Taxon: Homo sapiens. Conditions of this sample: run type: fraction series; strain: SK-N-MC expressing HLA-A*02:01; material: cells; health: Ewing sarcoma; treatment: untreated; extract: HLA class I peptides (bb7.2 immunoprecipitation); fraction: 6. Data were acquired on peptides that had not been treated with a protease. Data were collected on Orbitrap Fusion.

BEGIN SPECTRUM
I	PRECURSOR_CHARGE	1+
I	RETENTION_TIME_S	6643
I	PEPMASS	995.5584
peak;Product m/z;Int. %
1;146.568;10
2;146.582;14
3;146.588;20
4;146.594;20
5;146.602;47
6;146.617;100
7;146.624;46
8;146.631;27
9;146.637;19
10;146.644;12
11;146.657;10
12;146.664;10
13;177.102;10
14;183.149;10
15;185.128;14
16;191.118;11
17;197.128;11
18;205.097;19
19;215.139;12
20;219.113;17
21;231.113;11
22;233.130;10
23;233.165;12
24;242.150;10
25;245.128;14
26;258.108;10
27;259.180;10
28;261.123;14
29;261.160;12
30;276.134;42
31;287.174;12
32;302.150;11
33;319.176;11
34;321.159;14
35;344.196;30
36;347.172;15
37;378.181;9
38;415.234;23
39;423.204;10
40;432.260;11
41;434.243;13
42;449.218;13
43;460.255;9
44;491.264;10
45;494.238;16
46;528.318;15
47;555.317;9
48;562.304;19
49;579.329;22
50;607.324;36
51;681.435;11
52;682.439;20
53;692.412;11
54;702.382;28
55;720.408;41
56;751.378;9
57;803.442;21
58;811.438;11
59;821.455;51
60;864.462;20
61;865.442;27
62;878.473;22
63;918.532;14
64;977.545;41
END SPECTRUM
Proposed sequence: LAGFAFLTGV (prob. 0.99)
PTMs: none
Formula: C49H74N10O12
Intensity explained: 32%
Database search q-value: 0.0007
Source protein: Bax inhibitor 1 (TMBIM6, P55061)
Residues: 88-97
Order taken from the database: L1-A2, F4-A5
Peak labels: b8 = 821.455, AGF internal = 276.134, b7 = 720.408, parent-H2O = 977.545, b6 = 607.324, b9 = 878.473, a6 = 579.329, b8-H2O = 803.442, y9-H2O = 864.462, AGFA internal = 347.172, b2 = 185.128, a7 = 692.412, y8 = 811.438, a5 = 432.260, GFAF internal = 423.204, b3 = 242.150, b5 = 460.255